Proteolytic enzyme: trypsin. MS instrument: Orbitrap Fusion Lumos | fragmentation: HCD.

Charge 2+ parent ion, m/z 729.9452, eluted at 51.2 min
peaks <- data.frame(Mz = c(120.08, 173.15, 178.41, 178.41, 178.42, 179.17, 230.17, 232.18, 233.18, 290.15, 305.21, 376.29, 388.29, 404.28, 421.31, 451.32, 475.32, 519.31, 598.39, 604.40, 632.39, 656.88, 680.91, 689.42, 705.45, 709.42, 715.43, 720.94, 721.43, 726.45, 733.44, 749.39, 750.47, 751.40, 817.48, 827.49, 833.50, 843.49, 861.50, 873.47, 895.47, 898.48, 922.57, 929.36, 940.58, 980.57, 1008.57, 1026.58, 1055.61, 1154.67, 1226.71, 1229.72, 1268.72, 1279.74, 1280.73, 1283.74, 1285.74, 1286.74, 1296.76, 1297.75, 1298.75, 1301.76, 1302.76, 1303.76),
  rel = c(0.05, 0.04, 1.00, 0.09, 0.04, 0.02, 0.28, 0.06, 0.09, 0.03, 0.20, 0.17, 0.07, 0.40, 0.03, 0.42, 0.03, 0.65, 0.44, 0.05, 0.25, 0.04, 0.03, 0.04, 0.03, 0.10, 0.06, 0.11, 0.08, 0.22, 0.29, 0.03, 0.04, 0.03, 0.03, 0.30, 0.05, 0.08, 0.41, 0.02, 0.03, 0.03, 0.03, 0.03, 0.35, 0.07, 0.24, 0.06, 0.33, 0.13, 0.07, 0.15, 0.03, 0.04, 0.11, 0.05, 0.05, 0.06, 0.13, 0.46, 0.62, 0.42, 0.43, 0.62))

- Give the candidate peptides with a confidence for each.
  (tmtpro)-VDLTQFK(tmtpro) (confident, 99%)

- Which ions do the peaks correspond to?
  120.08 → imm(F)
305.21 → cleaved tag
376.29 → a1
404.28 → b1
451.32 → y1
519.31 → b2
598.39 → y2
604.40 → a3
632.39 → b3
705.45 → a4
709.42 → y3-17
715.43 → b4-18
720.94 → precursor-18^2+
721.43 → precursor-17^2+
726.45 → y3
733.44 → b4
827.49 → y4
833.50 → a5
843.49 → b5-18
861.50 → b5
922.57 → y5-18
940.58 → y5
980.57 → a6
1008.57 → b6
1055.61 → y6

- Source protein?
  Ketohexokinase (KHK, P50053), residues 128 to 134.

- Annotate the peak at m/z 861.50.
  That's b5 at m/z 861.50, in other words the first 5 residues (VDLTQ), charge 1+.

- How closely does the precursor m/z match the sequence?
  By calculation the m/z is 729.9442, which means an error of +1.3 ppm.

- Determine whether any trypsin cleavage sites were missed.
  Missed cleavages: none.